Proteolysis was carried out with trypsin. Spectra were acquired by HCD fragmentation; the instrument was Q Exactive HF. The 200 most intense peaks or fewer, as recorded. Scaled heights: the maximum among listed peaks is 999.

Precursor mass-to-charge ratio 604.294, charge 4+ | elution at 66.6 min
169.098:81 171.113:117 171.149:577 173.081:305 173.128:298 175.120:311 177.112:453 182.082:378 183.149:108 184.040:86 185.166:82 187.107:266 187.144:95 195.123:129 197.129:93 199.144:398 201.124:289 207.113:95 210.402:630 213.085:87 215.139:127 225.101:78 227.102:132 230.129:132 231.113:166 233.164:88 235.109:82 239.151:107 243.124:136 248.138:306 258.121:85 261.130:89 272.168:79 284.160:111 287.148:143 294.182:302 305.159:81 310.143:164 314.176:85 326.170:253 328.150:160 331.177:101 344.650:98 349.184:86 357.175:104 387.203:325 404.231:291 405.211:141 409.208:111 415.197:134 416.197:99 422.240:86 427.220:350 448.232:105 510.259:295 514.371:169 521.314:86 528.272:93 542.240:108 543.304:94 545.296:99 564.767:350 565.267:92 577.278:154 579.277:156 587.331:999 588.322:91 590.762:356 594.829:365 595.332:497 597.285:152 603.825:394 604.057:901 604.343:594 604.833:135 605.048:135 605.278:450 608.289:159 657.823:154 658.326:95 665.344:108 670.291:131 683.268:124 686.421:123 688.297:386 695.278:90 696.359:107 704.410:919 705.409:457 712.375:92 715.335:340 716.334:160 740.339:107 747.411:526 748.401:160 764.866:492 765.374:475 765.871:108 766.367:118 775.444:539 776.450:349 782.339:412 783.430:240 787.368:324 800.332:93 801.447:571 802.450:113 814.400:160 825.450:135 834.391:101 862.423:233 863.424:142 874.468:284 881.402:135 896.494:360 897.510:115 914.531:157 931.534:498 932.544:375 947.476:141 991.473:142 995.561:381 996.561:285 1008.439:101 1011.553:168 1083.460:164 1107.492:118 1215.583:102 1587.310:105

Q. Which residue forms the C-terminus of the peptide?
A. Lysine (K)

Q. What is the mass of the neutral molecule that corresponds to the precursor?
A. It is 2413.147 Da, since (m/z − 1.00728) × 4 gives that value.

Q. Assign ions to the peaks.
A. 171.11 = a2, 294.18 = y2, 310.14 = b3-H2O, 326.17 = PEV internal, 328.15 = b3, 357.18 = EVQ internal, 404.23 = y3-H2O, 405.21 = y3-NH3, 409.21 = b4-H2O, 422.24 = y3, 427.22 = b4, 510.26 = b5-H2O, 521.31 = y4, 528.27 = b5, 564.77 = y9++, 565.27 = y9++ iso1, 608.29 = y10++, 657.82 = y11++, 658.33 = y11++ iso1, 670.29 = b6-H2O, 688.30 = b6, 715.34 = y12++, 747.41 = y6, 764.87 = y13++, 765.37 = y13++ iso1, 765.87 = y13++ iso2, 766.37 = y13++ iso3, 787.37 = b7, 814.40 = y14++, 834.39 = b15++, 862.42 = y7, 863.42 = y7 iso1, 991.47 = y8, 1215.58 = y10

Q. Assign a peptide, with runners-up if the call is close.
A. TPEVTC(+57.02)VVVDVSHEDPEVQFK
Posterior probability: 99%

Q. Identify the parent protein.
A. Immunoglobulin heavy constant gamma 3 (IGHG3, P01860), residues 186 to 206.

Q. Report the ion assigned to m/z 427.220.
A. The ion at m/z 427.220 is b4, corresponding to the first 4 residues (TPEV), charge 1+.

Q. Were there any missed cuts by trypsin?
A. There are none.

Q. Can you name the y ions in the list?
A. y2, y3, y4, y6, y7, y8, y9, y10, y11, y12, y13 and y14.